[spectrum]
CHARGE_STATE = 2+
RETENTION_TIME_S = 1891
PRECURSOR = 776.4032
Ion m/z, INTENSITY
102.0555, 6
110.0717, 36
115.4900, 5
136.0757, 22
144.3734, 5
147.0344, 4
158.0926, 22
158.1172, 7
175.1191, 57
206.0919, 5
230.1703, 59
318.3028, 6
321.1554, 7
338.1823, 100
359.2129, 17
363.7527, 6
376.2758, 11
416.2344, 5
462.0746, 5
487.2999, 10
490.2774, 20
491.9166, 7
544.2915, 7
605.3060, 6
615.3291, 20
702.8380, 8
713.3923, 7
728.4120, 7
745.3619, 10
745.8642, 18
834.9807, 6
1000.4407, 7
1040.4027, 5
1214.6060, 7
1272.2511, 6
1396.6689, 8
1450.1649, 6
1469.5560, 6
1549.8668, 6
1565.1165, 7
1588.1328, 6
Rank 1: (+229.16)-EGQALASNVDYR
Conf.: 0.99
Calculated monoisotopic mass: 1550.7892 Da; Mass error: +1.7 ppm; Intensity explained: 57%; Backbone bonds with an ion: 7 of 11; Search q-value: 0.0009; Neutral mass: 1550.792 Da
Labelled peaks: imm(E) at 102.06, imm(Y) at 136.08, y1-NH3 at 158.09, y1 at 175.12, intact tag at 230.17, y2-NH3 at 321.16, y2 at 338.18, b1 at 359.21, b2 at 416.23, b3 at 544.29, b4 at 615.33, b5 at 728.41

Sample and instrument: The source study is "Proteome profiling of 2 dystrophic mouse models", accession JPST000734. Derived from Mus musculus. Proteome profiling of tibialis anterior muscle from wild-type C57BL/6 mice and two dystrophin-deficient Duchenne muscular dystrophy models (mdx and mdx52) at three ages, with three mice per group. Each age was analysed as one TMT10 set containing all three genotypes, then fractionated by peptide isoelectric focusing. Sample conditions: strain: C57BL/6 background; material: tibialis anterior muscle; health: mixed: healthy and Duchenne muscular dystrophy models; multiplexed genotypes: wild type, mdx, mdx52 (3 mice each); fraction: IEF fraction 08. Cleavage enzyme: trypsin. MS2 spectra: HCD, acquired on Q Exactive.